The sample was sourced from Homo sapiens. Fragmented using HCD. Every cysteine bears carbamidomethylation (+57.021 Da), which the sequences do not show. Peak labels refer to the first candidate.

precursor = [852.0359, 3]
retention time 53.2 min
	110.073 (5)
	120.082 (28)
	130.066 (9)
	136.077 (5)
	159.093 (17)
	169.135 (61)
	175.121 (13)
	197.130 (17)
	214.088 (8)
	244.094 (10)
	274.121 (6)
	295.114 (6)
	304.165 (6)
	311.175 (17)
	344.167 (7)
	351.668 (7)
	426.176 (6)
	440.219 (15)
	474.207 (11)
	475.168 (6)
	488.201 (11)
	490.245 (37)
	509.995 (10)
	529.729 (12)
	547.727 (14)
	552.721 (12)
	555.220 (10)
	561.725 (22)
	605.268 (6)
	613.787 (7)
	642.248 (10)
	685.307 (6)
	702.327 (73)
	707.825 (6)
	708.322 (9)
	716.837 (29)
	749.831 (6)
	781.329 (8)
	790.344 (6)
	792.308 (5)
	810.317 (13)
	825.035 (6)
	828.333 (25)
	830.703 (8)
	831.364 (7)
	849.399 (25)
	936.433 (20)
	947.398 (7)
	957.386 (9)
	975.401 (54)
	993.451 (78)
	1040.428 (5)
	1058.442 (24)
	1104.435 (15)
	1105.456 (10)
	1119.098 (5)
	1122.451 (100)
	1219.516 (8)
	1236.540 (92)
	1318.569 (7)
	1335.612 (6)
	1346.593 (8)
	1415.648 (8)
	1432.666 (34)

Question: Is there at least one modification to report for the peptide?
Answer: Yes - oxidation on M10.

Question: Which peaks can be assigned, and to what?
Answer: y1 +R = 175.12, y2 +E = 304.17, y3 +W = 490.25, y4 +D = 605.27, y5 +P = 702.33, y5²⁺ = 351.67, y6 +F = 849.40, y7 +S = 936.43, y8 +G = 993.45, y10 +NE = 1236.54, y11 +V = 1335.61, y12 +P = 1432.67, y12²⁺ = 716.84, y13²⁺ +M[+15.9949] = 790.34, b5 = 426.18, b6 +E = 555.22, b7 +S = 642.25, b8 +W = 828.33, b9 +F = 975.40, b9²⁺ = 488.20, b10 +M[+15.9949] = 1122.45, b10²⁺ = 561.73, b12 +PV = 1318.57, b14²⁺ +NE = 781.33, y5-NH3 = 685.31, y9-NH3 = 1105.46, y10-NH3 = 1219.52, y12-NH3 = 1415.65, y12-H2O²⁺ = 707.83, y12-NH3²⁺ = 708.32, b8-H2O = 810.32, b9-H2O = 957.39, b10-CH4SO = 1058.44, b10-H2O = 1104.44, b10-H2O²⁺ = 552.72, precursor-CH4SO³⁺ = 830.70, internal PV-CO = 169.14, internal PV = 197.13, internal NE = 244.09, internal SW = 274.12, internal FM[+15.9949] = 295.11, internal PVN = 311.18, internal M[+15.9949]PV = 344.17, internal PVNE = 440.22, imm H = 110.07, imm F = 120.08, imm W = 159.09

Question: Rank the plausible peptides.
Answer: GGSHSESWFM[+15.9949]PVNEGSFPDWER, probability 99%

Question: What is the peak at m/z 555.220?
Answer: The peak at m/z 555.220 is assigned to b6, which represents the first 6 residues (GGSHSE), charge 1+.

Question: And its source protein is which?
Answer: BMP/retinoic acid-inducible neural-specific protein 2 (BRINP2, Q9C0B6), residues 594 to 615.